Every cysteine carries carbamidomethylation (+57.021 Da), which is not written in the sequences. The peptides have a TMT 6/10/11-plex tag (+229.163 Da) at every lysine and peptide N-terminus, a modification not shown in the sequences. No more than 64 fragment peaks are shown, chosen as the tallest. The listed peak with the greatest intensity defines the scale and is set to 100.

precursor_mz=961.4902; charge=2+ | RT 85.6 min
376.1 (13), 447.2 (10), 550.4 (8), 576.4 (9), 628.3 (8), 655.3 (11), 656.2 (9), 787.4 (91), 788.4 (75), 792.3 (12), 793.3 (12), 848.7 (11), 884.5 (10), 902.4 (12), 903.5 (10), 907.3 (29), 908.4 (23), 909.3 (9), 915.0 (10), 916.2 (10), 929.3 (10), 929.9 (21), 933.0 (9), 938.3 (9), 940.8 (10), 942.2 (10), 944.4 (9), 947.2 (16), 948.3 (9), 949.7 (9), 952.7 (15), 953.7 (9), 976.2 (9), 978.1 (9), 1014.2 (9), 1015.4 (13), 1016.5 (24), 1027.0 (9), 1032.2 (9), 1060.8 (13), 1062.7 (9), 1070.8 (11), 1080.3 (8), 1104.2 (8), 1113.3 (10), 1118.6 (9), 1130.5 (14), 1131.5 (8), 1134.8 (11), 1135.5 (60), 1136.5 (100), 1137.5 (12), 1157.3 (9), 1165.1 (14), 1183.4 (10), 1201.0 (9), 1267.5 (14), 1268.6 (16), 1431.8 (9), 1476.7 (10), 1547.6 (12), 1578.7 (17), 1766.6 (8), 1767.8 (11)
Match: DFYHDLDPNEAK [99%]
Mods: only the fixed ones
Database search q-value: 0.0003
Protein: Heat shock 70 kDa protein 12A (HSPA12A, O43301)
Protein positions: 120-131
Observed mass: 1920.966 Da
Residues whose order the peaks leave open: D1-Y3, P8-N9
Peak assignments: 787.4: y5 | 1135.5: b7 | 907.3: b5 | 1267.5: y9 | 1130.5: y8 | 1015.4: y7 | 376.1: y1 | 902.4: y6 | 792.3: b4 | 655.3: b3 | 447.2: y2 | 576.4: y3 | 1131.5: y8 isotope

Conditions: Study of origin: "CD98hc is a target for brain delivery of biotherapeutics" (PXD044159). The sample under study is from Homo sapiens. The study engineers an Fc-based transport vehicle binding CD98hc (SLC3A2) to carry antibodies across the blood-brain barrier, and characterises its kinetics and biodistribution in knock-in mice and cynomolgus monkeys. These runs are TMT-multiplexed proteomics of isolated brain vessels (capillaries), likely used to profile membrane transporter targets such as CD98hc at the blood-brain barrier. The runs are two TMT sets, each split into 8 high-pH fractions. The protease here was trypsin. The fragmentation method was CID, and the measurements were made on Orbitrap Fusion. Fragment tolerance: 0.5 m/z.